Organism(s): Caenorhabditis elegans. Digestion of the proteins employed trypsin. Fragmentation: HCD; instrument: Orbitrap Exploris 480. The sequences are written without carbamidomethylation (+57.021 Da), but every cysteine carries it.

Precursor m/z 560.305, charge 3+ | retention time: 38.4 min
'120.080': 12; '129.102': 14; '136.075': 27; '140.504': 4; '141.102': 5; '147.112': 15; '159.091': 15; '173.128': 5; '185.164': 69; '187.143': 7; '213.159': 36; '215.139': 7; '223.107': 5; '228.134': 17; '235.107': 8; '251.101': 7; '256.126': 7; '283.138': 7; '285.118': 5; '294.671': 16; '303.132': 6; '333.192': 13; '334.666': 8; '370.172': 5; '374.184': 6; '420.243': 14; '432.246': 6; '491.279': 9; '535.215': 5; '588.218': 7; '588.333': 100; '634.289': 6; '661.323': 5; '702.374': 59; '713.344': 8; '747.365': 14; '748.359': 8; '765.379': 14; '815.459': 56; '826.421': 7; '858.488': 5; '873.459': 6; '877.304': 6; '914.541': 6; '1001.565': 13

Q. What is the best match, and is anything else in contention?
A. VLYSTNSVINPASSVK - 0.99

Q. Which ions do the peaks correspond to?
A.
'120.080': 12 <none>; '129.102': 14 <y1-H2O>; '136.075': 27 <Y immonium>; '140.504': 4 <none>; '141.102': 5 <none>; '147.112': 15 <y1>; '159.091': 15 <none>; '173.128': 5 <none>; '185.164': 69 <a2>; '187.143': 7 <none>; '213.159': 36 <b2>; '215.139': 7 <none>; '223.107': 5 <int(YS-CO)>; '228.134': 17 <int(IN)>; '235.107': 8 <none>; '251.101': 7 <int(YS)>; '256.126': 7 <int(PAS)>; '283.138': 7 <int(NPA)>; '285.118': 5 <int(STN-H2O)>; '294.671': 16 <y6²⁺>; '303.132': 6 <int(STN)>; '333.192': 13 <none>; '334.666': 8 <none>; '370.172': 5 <int(NPAS)>; '374.184': 6 <none>; '420.243': 14 <y4>; '432.246': 6 <none>; '491.279': 9 <y5>; '535.215': 5 <none>; '588.218': 7 <none>; '588.333': 100 <y6>; '634.289': 6 <none>; '661.323': 5 <b6-NH3>; '702.374': 59 <y7>; '713.344': 8 <none>; '747.365': 14 <b7-H2O>; '748.359': 8 <none>; '765.379': 14 <b7>; '815.459': 56 <y8>; '826.421': 7 <none>; '858.488': 5 <none>; '873.459': 6 <none>; '877.304': 6 <none>; '914.541': 6 <none>; '1001.565': 13 <y10>

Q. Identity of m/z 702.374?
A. Ion y7 is the peak at m/z 702.374: the last 7 residues (NPASSVK), charge 1+.